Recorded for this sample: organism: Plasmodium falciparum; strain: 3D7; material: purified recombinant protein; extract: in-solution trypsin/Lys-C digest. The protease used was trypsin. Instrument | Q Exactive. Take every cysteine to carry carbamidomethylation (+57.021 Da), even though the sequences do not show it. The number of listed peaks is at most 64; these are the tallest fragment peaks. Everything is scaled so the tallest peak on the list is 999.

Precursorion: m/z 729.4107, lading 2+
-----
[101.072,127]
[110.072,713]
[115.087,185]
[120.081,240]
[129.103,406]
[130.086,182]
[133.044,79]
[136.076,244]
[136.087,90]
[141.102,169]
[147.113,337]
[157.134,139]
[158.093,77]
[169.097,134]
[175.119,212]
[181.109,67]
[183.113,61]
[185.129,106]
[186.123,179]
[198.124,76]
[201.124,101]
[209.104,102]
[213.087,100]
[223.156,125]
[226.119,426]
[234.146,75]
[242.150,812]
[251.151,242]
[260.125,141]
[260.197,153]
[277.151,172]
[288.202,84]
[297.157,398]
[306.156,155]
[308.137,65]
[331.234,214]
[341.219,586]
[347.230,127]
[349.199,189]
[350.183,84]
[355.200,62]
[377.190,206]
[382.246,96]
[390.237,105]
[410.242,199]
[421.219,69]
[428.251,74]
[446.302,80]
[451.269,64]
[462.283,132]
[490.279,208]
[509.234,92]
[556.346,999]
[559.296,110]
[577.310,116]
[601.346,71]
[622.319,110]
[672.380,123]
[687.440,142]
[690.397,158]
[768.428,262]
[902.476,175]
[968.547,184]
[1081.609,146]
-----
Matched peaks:
- y1, 147.113
- y2, 260.197
- y3, 331.234
- y5, 556.346
- y7, 768.428
- y9, 968.547
- b2, 169.097
- b4, 377.190
- b5, 490.279
- b6, 577.310
- b7, 690.397
- b9, 902.476
- y1-H2O, 129.103
- y1-NH3, 130.086
- b6-H2O, 559.296
- b7-H2O, 672.380
- a2, 141.102
- a4, 349.199
- a5, 462.283
- internal PQA, 297.157
- internal PAH, 306.156
- internal PQAL, 410.242
- internal HLSL, 451.269
- internal PDPQA, 509.234
- internal PDPQAL, 622.319
- immonium Q, 101.072
- immonium H, 110.072
Call: APAHLSLPDPQALK
Posterior probability: 99%
Calculated mass: 1456.8038 Da
Error: +2.1 ppm
Bonds covered: 9 of 13
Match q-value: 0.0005
Measured neutral mass: 1456.807 Da
Order taken from the database: A1-P2, A3-H4, P8-D9, P10-Q11